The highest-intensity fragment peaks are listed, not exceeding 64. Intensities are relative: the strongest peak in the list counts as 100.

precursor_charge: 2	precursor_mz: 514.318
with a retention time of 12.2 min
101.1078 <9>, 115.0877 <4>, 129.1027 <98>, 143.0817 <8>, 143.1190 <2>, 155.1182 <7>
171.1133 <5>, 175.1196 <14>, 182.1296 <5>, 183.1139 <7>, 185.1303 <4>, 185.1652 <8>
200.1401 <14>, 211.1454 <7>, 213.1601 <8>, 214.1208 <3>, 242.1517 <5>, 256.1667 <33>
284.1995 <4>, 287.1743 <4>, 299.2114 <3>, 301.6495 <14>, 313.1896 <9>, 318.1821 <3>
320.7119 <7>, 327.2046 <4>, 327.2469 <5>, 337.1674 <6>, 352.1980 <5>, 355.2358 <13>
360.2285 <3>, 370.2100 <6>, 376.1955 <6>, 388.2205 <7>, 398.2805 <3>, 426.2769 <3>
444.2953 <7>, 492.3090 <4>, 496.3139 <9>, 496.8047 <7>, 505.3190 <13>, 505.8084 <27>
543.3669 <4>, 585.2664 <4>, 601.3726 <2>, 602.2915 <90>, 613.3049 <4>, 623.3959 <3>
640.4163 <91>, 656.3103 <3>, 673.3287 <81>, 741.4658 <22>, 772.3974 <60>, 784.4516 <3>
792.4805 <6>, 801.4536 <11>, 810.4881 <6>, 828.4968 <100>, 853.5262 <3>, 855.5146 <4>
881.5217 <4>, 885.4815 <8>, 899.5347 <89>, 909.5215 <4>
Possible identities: {"KASTPVGIVR": "99%"}
Chemical formula: C45H82N14O13 | Theoretical neutral mass: 1026.6186 Da | Cleavages seen: 7 of 9 | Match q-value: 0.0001 | From protein: Cobalt-precorrin 3 C17-methyltransferase (SAMN02745219_00950, A0A1M6DKQ3)
Interpreted peaks: a(1) (101.11), internal GI-CO (143.12), internal GI (171.11), y(1) (175.12), b(2)-H2O (182.13), b(2)-NH3 (183.11), internal IV-CO (185.17), b(2) (200.14), internal IV (213.16), b(3) (287.17), y(6)(2+) (320.71), a(4) (360.23), b(4)-H2O (370.21), b(4) (388.22), y(4) (444.30), prec-NH3(2+) (505.81), y(5) (543.37), y(6)-NH3 (623.40), y(6) (640.42), y(7) (741.47), y(8)-H2O (810.49), y(8) (828.50), y(9)-H2O (881.52), y(9) (899.53)

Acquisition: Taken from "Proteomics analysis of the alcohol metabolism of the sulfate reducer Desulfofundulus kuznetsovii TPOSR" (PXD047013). The sample comes from Desulfofundulus sp. TPOSR. Enzyme: trypsin. Fragmentation by HCD; spectra measured on Orbitrap Exploris 480.